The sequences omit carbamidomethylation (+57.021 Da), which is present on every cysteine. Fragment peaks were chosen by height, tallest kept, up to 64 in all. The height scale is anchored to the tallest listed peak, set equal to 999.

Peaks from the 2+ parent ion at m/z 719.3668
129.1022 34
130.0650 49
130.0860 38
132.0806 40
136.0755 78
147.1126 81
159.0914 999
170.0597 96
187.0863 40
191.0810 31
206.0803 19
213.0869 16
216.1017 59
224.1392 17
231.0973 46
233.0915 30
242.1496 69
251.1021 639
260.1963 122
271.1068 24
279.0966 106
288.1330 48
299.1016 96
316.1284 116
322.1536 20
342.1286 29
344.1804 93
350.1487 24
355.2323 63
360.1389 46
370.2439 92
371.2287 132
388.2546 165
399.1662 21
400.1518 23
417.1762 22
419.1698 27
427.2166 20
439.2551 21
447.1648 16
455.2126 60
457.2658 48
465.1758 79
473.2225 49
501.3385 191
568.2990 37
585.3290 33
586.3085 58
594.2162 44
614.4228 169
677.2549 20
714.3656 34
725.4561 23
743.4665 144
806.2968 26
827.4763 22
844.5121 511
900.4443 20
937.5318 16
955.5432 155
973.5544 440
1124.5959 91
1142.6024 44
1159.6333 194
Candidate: DYWETELLQLK
ID confidence: 99%
Modified residues: none | Elemental formula: C67H100N14O21 | Share of listed intensity explained: 85% | Measured neutral mass: 1436.719 Da | Order taken from the database: D1-Y2
Peaks accounted for: 147.1126 y1 | 260.1963 y2 | 388.2546 y3 | 501.3385 y4 | 614.4228 y5 | 743.4665 y6 | 844.5121 y7 | 973.5544 y8 | 1159.6333 y9 | 279.0966 b2 | 465.1758 b3 | 594.2162 b4 | 129.1022 y1-H2O | 130.0860 y1-NH3 | 370.2439 y3-H2O | 371.2287 y3-NH3 | 725.4561 y6-H2O | 955.5432 y8-H2O | 1142.6024 y9-NH3 | 447.1648 b3-H2O | 677.2549 b5-H2O | 806.2968 b6-H2O | 251.1021 a2 | 213.0869 ET-H2O internal | 231.0973 ET internal | 242.1496 LQ internal | 288.1330 WE-CO internal | 316.1284 WE internal | 322.1536 YW-CO internal | 342.1286 ETE-H2O internal | 344.1804 TEL internal | 350.1487 YW internal | 355.2323 LLQ internal | 360.1389 ETE internal | 399.1662 WET-H2O internal | 417.1762 WET internal | 457.2658 TELL internal | 473.2225 ETEL internal | 136.0755 Y immonium | 159.0914 W immonium

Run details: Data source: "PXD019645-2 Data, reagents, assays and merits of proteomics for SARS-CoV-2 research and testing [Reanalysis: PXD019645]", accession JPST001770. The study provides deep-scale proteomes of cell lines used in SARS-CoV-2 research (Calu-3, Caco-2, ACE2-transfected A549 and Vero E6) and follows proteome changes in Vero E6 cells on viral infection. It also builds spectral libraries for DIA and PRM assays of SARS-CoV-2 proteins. The peptides result from digestion with trypsin. Spectra from Orbitrap Fusion Lumos.